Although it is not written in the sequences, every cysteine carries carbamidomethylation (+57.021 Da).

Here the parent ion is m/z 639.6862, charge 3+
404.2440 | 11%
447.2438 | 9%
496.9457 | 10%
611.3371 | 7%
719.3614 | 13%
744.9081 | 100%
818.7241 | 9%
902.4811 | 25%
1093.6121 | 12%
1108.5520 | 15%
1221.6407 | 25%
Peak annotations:
404.2440 y3+
719.3614 y6+
1108.5520 y9+
1221.6407 y10+
611.3371 y10++
744.9081 y13++
902.4811 y16++
Candidate peptides:
- ISVEPAVLNFKEAN(deam)EKK (confidence 80%)
- ISVEPAVLN(deam)FKEANEKK (confidence 5%)
The site of the modification is ambiguous.
Precursor neutral mass: 1916.037 Da

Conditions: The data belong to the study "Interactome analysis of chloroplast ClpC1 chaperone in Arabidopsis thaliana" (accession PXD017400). Sample origin: Arabidopsis thaliana. Peptides were produced with trypsin as the protease. Which instrument? Q Exactive.